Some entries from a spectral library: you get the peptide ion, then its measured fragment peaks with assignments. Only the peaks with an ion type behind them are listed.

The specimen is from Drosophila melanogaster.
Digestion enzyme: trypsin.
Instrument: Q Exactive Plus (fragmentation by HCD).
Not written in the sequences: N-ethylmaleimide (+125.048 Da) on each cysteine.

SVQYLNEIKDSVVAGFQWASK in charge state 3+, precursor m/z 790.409
171.113;0.078 (int(VA))
187.108;0.251 (b2)
228.134;0.070 (int(VQ))
234.145;0.153 (y2)
244.093;0.071 (int(NE))
264.134;0.047 (int(QY-CO))
276.135;0.064 (int(FQ))
292.129;0.048 (int(QY))
305.182;0.149 (y3)
315.166;0.249 (b3)
333.156;0.070 (int(GFQ))
357.177;0.095 (int(LNE))
404.194;0.060 (int(AGFQ))
478.230;0.102 (b4)
491.262;0.273 (y4)
520.240;0.048 (int(YLNE))
573.305;0.043 (b5-H2O)
591.314;0.056 (b5)
595.806;0.083 (b10++)
602.292;0.054 (y5-NH3)
619.320;0.154 (y5)
630.319;0.234 (b11-H2O++)
639.323;0.133 (b11++)
679.850;0.056 (b12-H2O++)
711.873;0.045 (y13++)
766.389;0.200 (y6)
823.410;1.000 (y7)
834.400;0.086 (b7)
876.444;0.058 (y8-H2O)
894.447;0.821 (y8)
930.461;0.044 (b8-NH3)
946.502;0.115 (y17++)
947.489;0.129 (b8)
993.515;0.641 (y9)
1028.031;0.200 (y18++)
1083.549;0.125 (y19-NH3++)
1092.062;0.119 (y19++)
1179.616;0.049 (y11)
1190.606;0.061 (b10)
1259.628;0.276 (b11-H2O)
1277.638;0.206 (b11)
1294.643;0.072 (y12)
1358.694;0.108 (b12-H2O)
1376.708;0.157 (b12)
1422.734;0.071 (y13)
Est. probability: 99%

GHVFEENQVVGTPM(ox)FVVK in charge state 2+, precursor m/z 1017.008
147.113;0.165 (y1)
167.093;0.114 (a2)
195.088;1.000 (b2)
245.096;0.078 (int(PM(ox)))
246.182;0.201 (y2)
266.162;0.058 (a3)
276.146;0.069 (b3-H2O)
294.156;0.920 (b3)
345.250;0.102 (y3)
392.164;0.072 (int(PM(ox)F))
413.231;0.053 (a4)
441.224;0.237 (b4)
491.232;0.100 (int(PM(ox)FV))
492.319;0.068 (y4)
570.267;0.266 (b5)
590.301;0.066 (int(PM(ox)FVV))
671.316;0.057 (a6)
672.409;0.289 (y6-CH4SO)
699.310;0.253 (b6)
736.407;0.589 (y6)
813.350;0.140 (b7)
830.478;0.216 (y8-CH4SO)
837.456;0.104 (y7)
894.476;0.546 (y8)
924.388;0.093 (b8-NH3)
929.548;0.154 (y9-CH4SO)
941.412;0.289 (b8)
985.016;0.262 (parent-CH4SO++)
993.545;0.400 (y9)
1008.011;0.165 (parent-H2O++)
1012.485;0.062 (a9)
1023.456;0.083 (b9-NH3)
1028.617;0.079 (y10-CH4SO)
1040.481;0.502 (b9)
1092.615;0.214 (y10)
1122.524;0.087 (b10-NH3)
1139.549;0.500 (b10)
1196.573;0.111 (b11)
1220.667;0.093 (y11)
1270.718;0.080 (y12-CH4SO)
1279.605;0.095 (b12-H2O)
1297.618;0.356 (b12)
1334.716;0.140 (y12)
1399.764;0.098 (y13-CH4SO)
1463.760;0.131 (y13)
1528.798;0.069 (y14-CH4SO)
1592.797;0.137 (y14)
1675.869;0.171 (y15-CH4SO)
1739.863;0.250 (y15)
1838.939;0.089 (y16)
Est. probability: 99%